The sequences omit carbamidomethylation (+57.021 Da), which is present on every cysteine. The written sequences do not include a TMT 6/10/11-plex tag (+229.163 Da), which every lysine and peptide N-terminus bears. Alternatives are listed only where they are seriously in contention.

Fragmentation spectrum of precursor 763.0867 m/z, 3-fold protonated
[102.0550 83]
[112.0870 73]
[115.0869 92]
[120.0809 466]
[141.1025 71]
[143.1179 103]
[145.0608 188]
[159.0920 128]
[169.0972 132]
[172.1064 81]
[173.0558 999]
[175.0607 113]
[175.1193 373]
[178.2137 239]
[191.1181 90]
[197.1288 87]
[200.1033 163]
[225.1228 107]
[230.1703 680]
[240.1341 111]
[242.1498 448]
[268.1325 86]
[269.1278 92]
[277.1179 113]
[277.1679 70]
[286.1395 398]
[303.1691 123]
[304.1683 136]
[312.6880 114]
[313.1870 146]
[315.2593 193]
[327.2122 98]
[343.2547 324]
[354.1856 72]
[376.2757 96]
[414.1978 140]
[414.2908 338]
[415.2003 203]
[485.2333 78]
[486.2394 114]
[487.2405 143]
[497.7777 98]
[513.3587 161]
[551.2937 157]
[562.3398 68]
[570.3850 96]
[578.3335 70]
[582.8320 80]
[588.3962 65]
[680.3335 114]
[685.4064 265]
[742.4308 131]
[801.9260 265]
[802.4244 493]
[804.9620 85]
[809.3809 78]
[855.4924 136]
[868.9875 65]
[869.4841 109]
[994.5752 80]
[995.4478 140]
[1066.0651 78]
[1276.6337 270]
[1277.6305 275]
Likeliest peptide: LAVGN(+0.98)GLRPAIWEEFTQR (confidence 99%)
Calculated monoisotopic mass: 2286.2324 Da; Precursor mass error: +2.6 ppm; Bond coverage: 12 of 17; Taxon: Mus musculus; Neutral mass: 2286.238 Da; Order not fixed by the main ion series: L7-R8, P9-I11, F15-Q17
Marked peaks: 230.1703 [tag ion] | 802.4244 [y13++ isotope] | 120.0809 [imm. F] | 286.1395 [internal N(+0.98)GL] | 175.1193 [y1] | 414.2908 [b2] | 343.2547 [b1] | 1277.6305 [y10 isotope] | 1276.6337 [y10] | 685.4064 [b5] | 801.9260 [y13++] | 315.2593 [a1] | 513.3587 [b3] | 551.2937 [y4] | 995.4478 [y7] | 742.4308 [b6] | 159.0920 [imm. W] | 680.3335 [y5] | 869.4841 [b14++ isotope] | 327.2122 [internal GLR] | 570.3850 [b4] | 102.0550 [imm. E] | 994.5752 [b8-NH3] | 809.3809 [y6] | 112.0870 [imm. R-NH3] | 868.9875 [b14++]

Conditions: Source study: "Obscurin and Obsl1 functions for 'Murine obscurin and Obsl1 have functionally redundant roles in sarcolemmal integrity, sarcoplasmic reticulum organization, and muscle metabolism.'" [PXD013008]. Sample species: Mus musculus. Proteins were proteolysed with trypsin. Instrument: LTQ Orbitrap Elite (fragmentation by HCD).